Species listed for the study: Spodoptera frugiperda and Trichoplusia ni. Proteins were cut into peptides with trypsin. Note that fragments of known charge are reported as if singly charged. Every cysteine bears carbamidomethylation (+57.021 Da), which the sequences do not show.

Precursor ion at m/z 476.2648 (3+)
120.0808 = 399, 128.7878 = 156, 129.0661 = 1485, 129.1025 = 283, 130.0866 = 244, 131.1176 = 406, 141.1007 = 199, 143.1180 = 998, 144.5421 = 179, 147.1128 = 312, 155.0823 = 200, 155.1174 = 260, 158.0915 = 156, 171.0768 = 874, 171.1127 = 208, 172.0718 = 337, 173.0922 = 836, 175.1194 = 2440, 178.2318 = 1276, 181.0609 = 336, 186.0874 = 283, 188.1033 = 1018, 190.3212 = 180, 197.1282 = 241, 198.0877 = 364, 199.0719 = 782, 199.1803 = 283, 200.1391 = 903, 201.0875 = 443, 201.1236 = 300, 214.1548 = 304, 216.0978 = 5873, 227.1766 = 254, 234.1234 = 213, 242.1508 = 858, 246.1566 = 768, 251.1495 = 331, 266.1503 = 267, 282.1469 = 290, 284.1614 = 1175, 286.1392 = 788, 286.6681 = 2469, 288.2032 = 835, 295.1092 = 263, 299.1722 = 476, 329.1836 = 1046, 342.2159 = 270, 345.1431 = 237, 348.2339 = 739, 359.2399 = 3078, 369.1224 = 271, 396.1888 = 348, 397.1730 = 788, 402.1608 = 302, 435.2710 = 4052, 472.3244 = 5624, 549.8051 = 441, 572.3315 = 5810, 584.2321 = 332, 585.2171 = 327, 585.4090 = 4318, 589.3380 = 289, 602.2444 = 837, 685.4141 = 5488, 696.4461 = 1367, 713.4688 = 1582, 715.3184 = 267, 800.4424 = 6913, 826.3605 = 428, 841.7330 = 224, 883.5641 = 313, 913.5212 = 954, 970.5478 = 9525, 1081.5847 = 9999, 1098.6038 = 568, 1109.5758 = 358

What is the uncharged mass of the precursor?
Neutral mass: 1425.773 Da; formula: (m/z − 1.00728) × 3.

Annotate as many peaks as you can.
120.0808 F immonium; 143.1180 int(GL-CO); 158.0915 y1-NH3; 171.1127 int(GL); 175.1194 y1; 186.0874 int(QG); 188.1033 a2; 198.0877 b2-H2O; 199.0719 b2-NH3; 214.1548 int(IQ-CO); 216.0978 b2; 242.1508 int(IQ); 251.1495 int(IH); 286.1392 int(GLD); 286.6681 y4++; 288.2032 y2; 299.1722 int(IQG); 329.1836 b3; 435.2710 y3; 549.8051 y9++; 572.3315 y4; 685.4141 y5; 800.4424 y6; 913.5212 y7; 970.5478 y8; 1081.5847 y9-NH3; 1098.6038 y9

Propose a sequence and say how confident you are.
1. TNIQGLDIHFIR 99%

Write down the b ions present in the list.
b2 and b3.

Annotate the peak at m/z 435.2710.
The ion at m/z 435.2710 is y3, corresponding to the last 3 residues (FIR), charge 1+.

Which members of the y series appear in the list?
y1, y2, y3, y4, y5, y6, y7, y8 and y9.

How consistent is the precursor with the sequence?
A theoretical m/z of 476.2649 puts the error at -0.2 ppm.